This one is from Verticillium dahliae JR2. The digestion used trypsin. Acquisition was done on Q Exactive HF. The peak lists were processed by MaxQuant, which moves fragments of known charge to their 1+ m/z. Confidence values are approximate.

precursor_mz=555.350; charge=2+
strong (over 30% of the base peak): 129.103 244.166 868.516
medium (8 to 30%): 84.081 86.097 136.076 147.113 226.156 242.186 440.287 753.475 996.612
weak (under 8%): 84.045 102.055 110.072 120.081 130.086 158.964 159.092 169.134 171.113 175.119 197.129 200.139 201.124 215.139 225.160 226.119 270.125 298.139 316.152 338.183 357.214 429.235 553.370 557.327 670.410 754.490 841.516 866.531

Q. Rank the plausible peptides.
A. LKDSLLPVPK [0.99]

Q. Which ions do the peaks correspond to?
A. y1 = 147.113 | y2 = 244.166 | y4 = 440.287 | y5 = 553.370 | y8 = 868.516 | y9 = 996.612 | b2 = 242.186 | b3 = 357.214 | b5 = 557.327 | b6 = 670.410 | b8 = 866.531 | y1-H2O = 129.103 | y1-NH3 = 130.086 | y2-H2O = 226.156 | b2-NH3 = 225.160 | internal PV-CO = 169.134 | internal PV = 197.129 | internal SL = 201.124 | internal DSL-H2O = 298.139 | internal DSL = 316.152 | internal DSLL = 429.235 | K-NH3 immonium = 84.081 | L/I immonium = 86.097